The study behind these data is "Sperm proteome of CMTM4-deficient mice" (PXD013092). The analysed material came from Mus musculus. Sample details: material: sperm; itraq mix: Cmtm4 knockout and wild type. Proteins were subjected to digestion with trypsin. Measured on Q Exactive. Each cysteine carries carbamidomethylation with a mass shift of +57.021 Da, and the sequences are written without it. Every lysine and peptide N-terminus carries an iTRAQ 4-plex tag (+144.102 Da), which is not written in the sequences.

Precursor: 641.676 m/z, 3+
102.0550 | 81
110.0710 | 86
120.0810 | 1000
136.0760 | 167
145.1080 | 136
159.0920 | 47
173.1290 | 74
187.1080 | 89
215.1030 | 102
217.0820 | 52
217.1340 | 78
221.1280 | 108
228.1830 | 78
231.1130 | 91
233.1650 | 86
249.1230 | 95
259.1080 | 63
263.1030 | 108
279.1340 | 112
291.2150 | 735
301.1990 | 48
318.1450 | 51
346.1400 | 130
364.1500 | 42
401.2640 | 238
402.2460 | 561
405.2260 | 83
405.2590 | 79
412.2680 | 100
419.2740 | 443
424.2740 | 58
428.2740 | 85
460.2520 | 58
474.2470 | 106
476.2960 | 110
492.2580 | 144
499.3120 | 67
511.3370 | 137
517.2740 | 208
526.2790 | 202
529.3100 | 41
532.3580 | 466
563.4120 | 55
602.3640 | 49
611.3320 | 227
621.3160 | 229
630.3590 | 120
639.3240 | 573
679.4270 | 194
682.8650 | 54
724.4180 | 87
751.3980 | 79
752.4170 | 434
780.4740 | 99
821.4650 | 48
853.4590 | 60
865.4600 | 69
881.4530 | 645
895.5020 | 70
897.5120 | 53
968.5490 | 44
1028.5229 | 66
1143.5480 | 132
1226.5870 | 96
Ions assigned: 291.2150 is y1 | 419.2740 is y2 | 532.3580 is y3 | 679.4270 is y4 | 780.4740 is y5 | 895.5020 is y6 | 405.2260 is b2 | 492.2580 is b3 | 639.3240 is b4 | 752.4170 is b5 | 881.4530 is b6 | 1028.5229 is b7 | 1143.5480 is b8 | 401.2640 is y2-H2O | 402.2460 is y2-NH3 | 474.2470 is b3-H2O | 621.3160 is b4-H2O | 1226.5870 is b9-H2O | 611.3320 is a4 | 724.4180 is a5 | 853.4590 is a6 | 217.0820 is internal DT | 221.1280 is internal TF-CO | 231.1130 is internal TF-H2O | 249.1230 is internal TF | 263.1030 is internal FD | 346.1400 is internal FDT-H2O | 364.1500 is internal FDT | 102.0550 is Imm-E | 120.0810 is Imm-F | 136.0760 is Imm-Y | 145.1080 is tag ion
Peptide call: PYSFIEFDTFIQK
Estimated probability: 0.99
Also possible: none
Mods: only the fixed ones; Formula: C88[13C]6H135N17[15N]2O24; Theoretical neutral mass: 1922.0069 Da; Matched intensity: 75%; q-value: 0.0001; Organism: Mus musculus; Residues whose order the peaks leave open: P1-Y2